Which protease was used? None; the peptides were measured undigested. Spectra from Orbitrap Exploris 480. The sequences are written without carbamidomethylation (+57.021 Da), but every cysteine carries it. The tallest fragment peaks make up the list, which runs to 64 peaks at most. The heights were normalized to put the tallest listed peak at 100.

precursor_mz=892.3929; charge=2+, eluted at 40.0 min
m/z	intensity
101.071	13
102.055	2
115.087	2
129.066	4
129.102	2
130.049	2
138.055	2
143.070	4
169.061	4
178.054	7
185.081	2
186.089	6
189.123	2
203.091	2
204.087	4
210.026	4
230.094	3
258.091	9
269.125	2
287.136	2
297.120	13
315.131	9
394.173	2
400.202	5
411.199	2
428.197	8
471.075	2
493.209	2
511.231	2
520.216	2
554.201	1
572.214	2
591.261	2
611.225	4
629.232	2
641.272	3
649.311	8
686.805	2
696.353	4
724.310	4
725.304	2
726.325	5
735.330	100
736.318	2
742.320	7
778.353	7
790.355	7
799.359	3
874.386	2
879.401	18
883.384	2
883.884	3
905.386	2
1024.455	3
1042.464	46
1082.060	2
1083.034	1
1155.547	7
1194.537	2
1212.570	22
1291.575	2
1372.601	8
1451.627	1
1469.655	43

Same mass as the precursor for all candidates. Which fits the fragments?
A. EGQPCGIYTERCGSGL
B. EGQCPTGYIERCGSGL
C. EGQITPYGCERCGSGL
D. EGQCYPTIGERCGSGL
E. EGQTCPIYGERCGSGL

EGQPCGIYTERCGSGL, choice A.

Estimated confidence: firm
Peak assignments:
mz,ion
189.12,y2 +GL
493.21,y5 +CGS
649.31,y6 +R
778.35,y7 +E
879.40,y8 +T
1042.46,y9 +Y
1155.55,y10 +I
1212.57,y11 +G
1372.60,y12 +C
686.81,y12²⁺
1469.66,y13 +P
735.33,y13²⁺
799.36,y14²⁺ +Q
315.13,b3 +EGQ
572.21,b5 +PC
629.23,b6 +G
742.32,b7 +I
905.39,b8 +Y
1291.58,b11 +TER
1024.46,y9-H2O
726.33,y13-H2O²⁺
790.36,y14-H2O²⁺
169.06,b2-H2O
297.12,b3-H2O
394.17,b4-H2O
554.20,b5-H2O
611.23,b6-H2O
724.31,b7-H2O
102.06,a1
287.14,a3
883.38,parent-H2O²⁺
883.88,parent-NH3²⁺
186.09,int(GQ)
230.09,int(PC-CO)
258.09,int(PC)
428.20,int(PCGI)
591.26,int(PCGIY)
101.07,Imm-Q